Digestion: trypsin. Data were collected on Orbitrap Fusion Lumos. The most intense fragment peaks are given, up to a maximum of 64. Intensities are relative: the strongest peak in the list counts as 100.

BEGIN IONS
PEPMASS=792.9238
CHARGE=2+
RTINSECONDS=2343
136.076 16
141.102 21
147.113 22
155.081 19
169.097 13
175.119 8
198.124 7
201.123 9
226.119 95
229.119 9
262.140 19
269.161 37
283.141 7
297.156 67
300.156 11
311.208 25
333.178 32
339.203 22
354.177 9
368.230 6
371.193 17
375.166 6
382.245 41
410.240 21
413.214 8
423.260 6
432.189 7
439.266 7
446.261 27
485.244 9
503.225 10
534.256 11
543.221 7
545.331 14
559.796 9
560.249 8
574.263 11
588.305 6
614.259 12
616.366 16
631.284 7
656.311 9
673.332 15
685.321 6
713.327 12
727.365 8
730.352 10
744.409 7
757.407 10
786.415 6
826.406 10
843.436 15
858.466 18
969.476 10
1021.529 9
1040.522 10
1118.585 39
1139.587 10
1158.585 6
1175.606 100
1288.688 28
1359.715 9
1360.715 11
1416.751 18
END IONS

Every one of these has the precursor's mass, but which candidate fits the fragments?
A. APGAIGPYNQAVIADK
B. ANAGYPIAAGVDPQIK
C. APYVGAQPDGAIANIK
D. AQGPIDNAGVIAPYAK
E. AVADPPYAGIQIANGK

Choice A (APGAIGPYNQAVIADK). b and y ions matched: 23 for A, 3 for B, 4 for C, 5 for D and 2 for E.

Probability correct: 0.99
Labelled peaks: y1 147.11, y2 262.14, y3 333.18, y4 446.26, y5 545.33, y6 616.37, y8 858.47, y9 1021.53, y10 1118.59, y10^2+ 559.80, y11 1175.61, y11^2+ 588.31, y12 1288.69, y13 1359.72, y14 1416.75, y15^2+ 757.41, b2 169.10, b3 226.12, b4 297.16, b5 410.24, b10 969.48, b11 1040.52, b12 1139.59, y11-NH3 1158.59, a2 141.10, a3 198.12, a4 269.16, a5 382.25, internal-PG 155.08, internal-IAD 300.16, internal-PGAI 339.20, internal-PYN 375.17, internal-NQAV 413.21, internal-GPYN 432.19, internal-PYNQ 503.23, internal-PYNQA 574.26, internal-PYNQAV 673.33, Imm-Y 136.08, y13 M+1 1360.72